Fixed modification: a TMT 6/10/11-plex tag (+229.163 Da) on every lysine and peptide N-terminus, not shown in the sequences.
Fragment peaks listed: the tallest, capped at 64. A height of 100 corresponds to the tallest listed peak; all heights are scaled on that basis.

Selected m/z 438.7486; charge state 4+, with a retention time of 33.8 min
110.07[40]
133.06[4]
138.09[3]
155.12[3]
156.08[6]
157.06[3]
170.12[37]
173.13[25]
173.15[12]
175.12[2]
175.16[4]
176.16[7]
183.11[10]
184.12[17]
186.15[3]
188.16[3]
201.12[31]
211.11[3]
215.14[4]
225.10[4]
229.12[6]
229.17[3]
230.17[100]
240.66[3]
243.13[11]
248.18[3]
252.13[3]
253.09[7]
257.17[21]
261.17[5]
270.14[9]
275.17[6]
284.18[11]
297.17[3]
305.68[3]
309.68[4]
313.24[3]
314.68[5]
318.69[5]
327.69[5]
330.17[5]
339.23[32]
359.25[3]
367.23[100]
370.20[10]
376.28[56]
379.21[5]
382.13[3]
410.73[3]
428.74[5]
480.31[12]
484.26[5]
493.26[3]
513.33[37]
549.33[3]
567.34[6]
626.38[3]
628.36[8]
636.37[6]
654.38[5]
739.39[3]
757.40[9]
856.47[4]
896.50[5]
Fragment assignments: 376.28 = y1+, 513.33 = y2+, 257.17 = y2++, 628.36 = y3+, 314.68 = y3++, 757.40 = y4+, 379.21 = y4++, 856.47 = y5+, 428.74 = y5++, 493.26 = y6++, 297.17 = y8++++, 367.23 = b1+, 184.12 = b1++, 480.31 = b2+, 240.66 = b2++, 567.34 = b3+, 284.18 = b3++, 654.38 = b4+, 327.69 = b4++, 896.50 = b6+, 359.25 = y1-NH3+, 305.68 = y3-H2O++, 739.39 = y4-H2O+, 370.20 = y4-H2O++, 484.26 = y6-H2O++, 549.33 = b3-H2O+, 275.17 = b3-H2O++, 636.37 = b4-H2O+, 318.69 = b4-H2O++, 339.23 = a1+, 626.38 = a4+, 173.13 = internal LS-CO, 183.11 = internal LS-H2O, 201.12 = internal LS, 211.11 = internal EV-H2O, 215.14 = internal LE-CO, 225.10 = internal DH-CO, 229.12 = internal EV, 243.13 = internal LE, 253.09 = internal DH, 330.17 = internal SLE, 382.13 = internal EDH, 110.07 = Imm-H, 230.17 = whole tag
Call: HLSSLEVEDHK
Reliability: 99%
Not ruled out: nothing close
Monoisotopic mass: 1750.9619 Da; Mass error: +1.9 ppm; Bonds covered: 10 of 10; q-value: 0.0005

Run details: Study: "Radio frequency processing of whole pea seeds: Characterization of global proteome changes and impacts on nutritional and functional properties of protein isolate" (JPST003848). The analysed material came from Lathyrus oleraceus subsp. oleraceus. Digest: trypsin. Instrument and fragmentation method: Q Exactive, HCD.